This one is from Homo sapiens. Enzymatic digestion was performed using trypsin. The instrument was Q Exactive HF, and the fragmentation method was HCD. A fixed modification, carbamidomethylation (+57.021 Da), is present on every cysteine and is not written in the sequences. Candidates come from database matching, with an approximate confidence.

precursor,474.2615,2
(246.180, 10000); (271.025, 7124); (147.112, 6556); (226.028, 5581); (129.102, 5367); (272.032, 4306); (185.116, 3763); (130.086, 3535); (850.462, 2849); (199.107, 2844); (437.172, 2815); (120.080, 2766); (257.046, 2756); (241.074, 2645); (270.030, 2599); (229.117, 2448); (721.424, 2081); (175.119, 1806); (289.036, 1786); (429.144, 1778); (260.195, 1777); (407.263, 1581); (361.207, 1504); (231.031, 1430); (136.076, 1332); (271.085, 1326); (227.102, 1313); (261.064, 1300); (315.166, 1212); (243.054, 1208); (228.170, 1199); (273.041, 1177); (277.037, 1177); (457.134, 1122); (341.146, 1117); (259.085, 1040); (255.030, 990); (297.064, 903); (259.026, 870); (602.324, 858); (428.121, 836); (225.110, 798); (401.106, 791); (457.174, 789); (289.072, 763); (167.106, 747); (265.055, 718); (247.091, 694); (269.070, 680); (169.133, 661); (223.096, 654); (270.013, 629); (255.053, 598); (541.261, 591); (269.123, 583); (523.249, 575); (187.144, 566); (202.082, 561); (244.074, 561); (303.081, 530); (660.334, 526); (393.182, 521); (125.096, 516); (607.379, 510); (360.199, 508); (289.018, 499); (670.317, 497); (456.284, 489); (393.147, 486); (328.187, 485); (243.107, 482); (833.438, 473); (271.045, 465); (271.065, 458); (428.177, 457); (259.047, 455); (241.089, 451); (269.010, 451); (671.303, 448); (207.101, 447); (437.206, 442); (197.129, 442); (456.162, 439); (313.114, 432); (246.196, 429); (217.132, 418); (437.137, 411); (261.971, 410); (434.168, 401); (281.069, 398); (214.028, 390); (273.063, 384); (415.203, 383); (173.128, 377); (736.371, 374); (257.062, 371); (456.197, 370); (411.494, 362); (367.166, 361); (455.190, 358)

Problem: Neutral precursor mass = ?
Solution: It comes to 946.508 Da, via (m/z − 1.00728) × 2.

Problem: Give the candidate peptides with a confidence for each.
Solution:
#1 PENSIFLK	0.99

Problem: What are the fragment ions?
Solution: imm F 120.080 | y1-H2O 129.102 | y1-NH3 130.086 | y1 147.112 | a2 199.107 | b2 227.102 | y2 260.195 | int NSI 315.166 | b3 341.146 | y3 407.263 | b4 428.177 | b5-H2O 523.249 | b5 541.261 | y5 607.379 | b6-H2O 670.317 | b6-NH3 671.303 | y6 721.424 | y7-NH3 833.438 | y7 850.462